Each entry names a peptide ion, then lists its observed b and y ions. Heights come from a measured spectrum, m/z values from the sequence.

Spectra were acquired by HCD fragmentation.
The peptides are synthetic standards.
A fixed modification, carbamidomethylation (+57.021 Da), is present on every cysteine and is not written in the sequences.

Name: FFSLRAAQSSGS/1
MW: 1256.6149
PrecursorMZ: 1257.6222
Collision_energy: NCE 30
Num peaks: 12
295.144 27 b2+
382.176 37 b3+
651.361 100 b5+
722.398 26 b6+
763.369 22 y8+
793.436 40 b7+
876.453 33 y9+
921.494 26 b8+
963.485 20 y10+
1008.526 24 b9+
1095.558 21 b10+
1152.580 58 b11+

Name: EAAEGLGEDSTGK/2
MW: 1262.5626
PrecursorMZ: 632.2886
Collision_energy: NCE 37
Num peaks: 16
147.113 7 y1+
201.087 83 b2+
204.134 27 y2+
272.124 15 b3+
305.182 26 y3+
392.214 40 y4+
403.698 2 y8++
458.188 3 b5+
507.241 33 y5+
636.284 14 y6+
693.305 100 y7+
806.389 21 y8+
863.411 71 y9+
992.453 16 y10+
1063.490 13 y11+
1134.527 1 y12+

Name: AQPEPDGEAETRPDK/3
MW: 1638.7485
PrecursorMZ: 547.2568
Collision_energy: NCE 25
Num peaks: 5
200.103 21 b2+
607.786 21 y11++
672.307 1 y12++
720.834 100 y13++
1214.565 2 y11+

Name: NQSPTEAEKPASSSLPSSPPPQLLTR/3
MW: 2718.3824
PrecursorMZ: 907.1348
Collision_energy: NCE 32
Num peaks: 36
175.119 4 y1+
243.109 70 b2+
276.167 3 y2+
330.141 26 b3+
364.227 6 y6++
389.251 4 y3+
412.753 28 y7++
461.279 66 y8++
502.335 3 y4+
504.795 8 y9++
528.241 11 b5+
596.838 19 y11++
630.393 1 y5+
653.380 5 y12++
707.826 1 b14++
727.446 20 y6+
728.321 2 b7+
824.499 35 y7+
856.410 1 b17++
857.364 4 b8+
921.552 84 y8+
932.020 3 y18++
985.458 3 b9+
1008.584 18 y9+
1095.616 18 y10+
1153.548 1 b11+
1192.668 100 y11+
1195.632 12 y23++
1239.148 7 y24++
1305.753 2 y12+
1392.785 2 y13+
1414.645 2 b14+
1479.817 1 y14+
1527.729 8 b15+
1566.849 1 y15+
1734.938 8 y17+

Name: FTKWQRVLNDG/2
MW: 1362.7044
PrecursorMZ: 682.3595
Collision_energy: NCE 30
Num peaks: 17
191.066 4 y2+
249.123 16 b2+
305.109 14 y3+
377.218 11 b3+
530.309 7 b8++
558.301 56 y9++
563.298 18 b4+
587.330 16 b9++
608.825 19 y10++
644.844 25 b10++
673.363 39 y6+
801.421 47 y7+
847.457 7 b6+
946.526 7 b7+
987.501 100 y8+
1059.610 18 b8+
1115.596 28 y9+

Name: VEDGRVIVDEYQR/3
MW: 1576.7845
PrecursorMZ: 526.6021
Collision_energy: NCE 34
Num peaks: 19
175.119 10 y1+
229.118 13 b2+
279.138 1 b5++
303.178 3 y2+
328.672 3 b6++
344.145 1 b3+
466.241 14 y3+
557.268 4 b5+
595.283 25 y4+
617.831 63 y10++
656.336 9 b6+
675.344 100 y11++
710.310 24 y5+
739.865 91 y12++
769.420 10 b7+
809.379 14 y6+
922.463 5 y7+
983.516 1 b9+
1021.531 4 y8+

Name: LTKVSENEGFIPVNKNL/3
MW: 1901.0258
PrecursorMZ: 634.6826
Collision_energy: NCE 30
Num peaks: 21
132.102 7 y1+
215.139 4 b2+
246.145 3 y2+
342.706 48 y6++
374.240 8 y3+
386.714 1 b7++
399.248 4 y7++
442.302 5 b4+
451.235 4 b8++
479.746 7 b9++
488.283 15 y4+
587.351 5 y5+
658.377 3 b6+
684.404 100 y6+
772.420 4 b7+
797.488 7 y7+
885.973 3 b16++
901.463 3 b8+
958.484 22 b9+
1105.552 27 b10+
1218.636 6 b11+

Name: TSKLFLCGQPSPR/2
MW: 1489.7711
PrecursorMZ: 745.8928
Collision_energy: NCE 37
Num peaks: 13
175.119 8 y1+
189.087 7 b2+
272.172 10 y2+
317.182 10 b3+
430.266 27 b4+
456.257 29 y4+
577.334 3 b5+
641.337 24 y6+
801.367 57 y7+
914.451 62 y8+
1061.520 100 y9+
1174.604 52 y10+
1302.699 6 y11+

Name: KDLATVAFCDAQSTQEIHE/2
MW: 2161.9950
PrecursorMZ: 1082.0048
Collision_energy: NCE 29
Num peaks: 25
148.060 3 y1+
244.129 18 b2+
285.119 100 y2+
357.213 18 b3+
398.203 23 y3+
428.250 23 b4+
527.246 17 y4+
529.298 20 b5+
628.366 54 b6+
655.305 6 y5+
699.404 38 b7+
756.352 16 y6+
843.384 26 y7+
846.472 27 b8+
883.407 8 b16++
971.443 10 y8+
1006.503 7 b9+
1008.478 26 b18++
1042.480 26 y9+
1121.530 11 b10+
1157.507 9 y10+
1317.538 20 y11+
1320.625 5 b12+
1464.606 14 y12+
1535.643 20 y13+

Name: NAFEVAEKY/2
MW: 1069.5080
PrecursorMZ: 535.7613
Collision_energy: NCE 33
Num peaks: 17
182.081 27 y1+
186.087 74 b2+
305.166 2 y5++
310.176 80 y2+
333.156 53 b3+
439.219 27 y3+
443.221 3 y7++
462.198 16 b4+
510.256 62 y4+
561.267 3 b5+
609.324 68 y5+
632.304 3 b6+
738.367 61 y6+
761.346 2 b7+
885.435 100 y7+
889.441 2 b8+
956.472 10 y8+

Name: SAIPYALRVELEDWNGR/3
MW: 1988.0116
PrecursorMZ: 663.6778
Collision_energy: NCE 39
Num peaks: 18
159.076 14 b2+
175.119 22 y1+
232.140 4 y2+
272.160 4 b3+
346.183 3 y3+
532.263 50 y4+
637.318 3 y10++
647.290 9 y5+
693.860 8 y11++
729.378 36 y12++
776.332 5 y6+
810.910 52 y13++
859.436 100 y14++
889.416 8 y7+
915.979 3 y15++
1018.459 7 y8+
1100.610 3 b10+
1117.527 9 y9+

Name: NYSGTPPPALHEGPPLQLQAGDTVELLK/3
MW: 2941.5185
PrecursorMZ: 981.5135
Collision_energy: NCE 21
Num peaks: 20
278.114 19 b2+
365.146 4 b3+
422.167 3 b4+
523.215 28 b5+
620.267 1 b6+
811.462 1 y15++
874.488 4 y8+
878.936 1 b17++
935.478 3 b18++
945.525 4 y9+
973.023 3 y18++
999.508 3 b19++
1073.584 3 y10+
1113.610 1 y21++
1162.136 8 y22++
1186.668 3 y11+
1210.663 100 y23++
1261.187 5 y24++
1289.697 9 y25++
1333.213 19 y26++

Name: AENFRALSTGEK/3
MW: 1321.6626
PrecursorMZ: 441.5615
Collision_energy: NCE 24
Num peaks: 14
147.113 2 y1+
201.087 13 b2+
309.653 1 b5++
333.177 1 y3+
345.172 1 b6++
431.243 2 y8++
434.225 2 y4+
504.777 9 y9++
521.257 8 y5+
561.799 100 y10++
618.299 3 b5+
626.320 32 y11++
689.337 2 b6+
705.378 2 y7+